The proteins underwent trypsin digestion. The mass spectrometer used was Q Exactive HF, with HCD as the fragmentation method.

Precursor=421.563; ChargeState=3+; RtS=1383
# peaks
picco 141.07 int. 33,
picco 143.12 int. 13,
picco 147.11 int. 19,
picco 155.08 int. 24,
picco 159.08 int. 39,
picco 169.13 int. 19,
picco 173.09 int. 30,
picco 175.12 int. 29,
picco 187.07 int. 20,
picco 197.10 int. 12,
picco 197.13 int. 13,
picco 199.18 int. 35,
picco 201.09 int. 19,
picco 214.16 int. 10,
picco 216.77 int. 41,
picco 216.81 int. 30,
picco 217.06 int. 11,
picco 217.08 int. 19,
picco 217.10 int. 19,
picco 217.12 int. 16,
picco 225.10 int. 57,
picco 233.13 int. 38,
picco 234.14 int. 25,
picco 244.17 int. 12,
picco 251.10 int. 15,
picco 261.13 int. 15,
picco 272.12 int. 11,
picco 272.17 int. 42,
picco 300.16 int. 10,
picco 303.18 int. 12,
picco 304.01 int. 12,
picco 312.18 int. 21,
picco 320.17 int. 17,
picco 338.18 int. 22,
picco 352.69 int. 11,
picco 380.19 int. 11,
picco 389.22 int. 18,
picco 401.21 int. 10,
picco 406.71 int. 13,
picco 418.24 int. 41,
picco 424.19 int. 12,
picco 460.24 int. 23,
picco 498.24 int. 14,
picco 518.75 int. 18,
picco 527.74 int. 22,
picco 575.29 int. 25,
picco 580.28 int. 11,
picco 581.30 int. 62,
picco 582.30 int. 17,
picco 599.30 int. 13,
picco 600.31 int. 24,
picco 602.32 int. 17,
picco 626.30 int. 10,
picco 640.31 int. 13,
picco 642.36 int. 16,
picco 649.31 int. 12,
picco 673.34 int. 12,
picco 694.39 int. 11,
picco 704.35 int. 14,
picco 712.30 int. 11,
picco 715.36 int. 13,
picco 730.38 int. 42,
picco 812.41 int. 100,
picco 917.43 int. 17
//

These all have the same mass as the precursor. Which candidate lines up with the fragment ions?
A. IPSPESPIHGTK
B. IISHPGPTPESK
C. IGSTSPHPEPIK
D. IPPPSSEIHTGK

IISHPGPTPESK, candidate B.

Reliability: very high
Labelled peaks:
- 147.11: y1
- 173.09: y3-H2O^2
- 199.18: a2
- 217.12: y2-NH3
- 234.14: y2
- 303.18: b6^2
- 320.17: internal ISH-H2O
- 338.18: internal ISH
- 406.71: y8^2
- 460.24: y4
- 518.75: y10^2
- 575.29: y11^2
- 715.36: y7
- 812.41: y8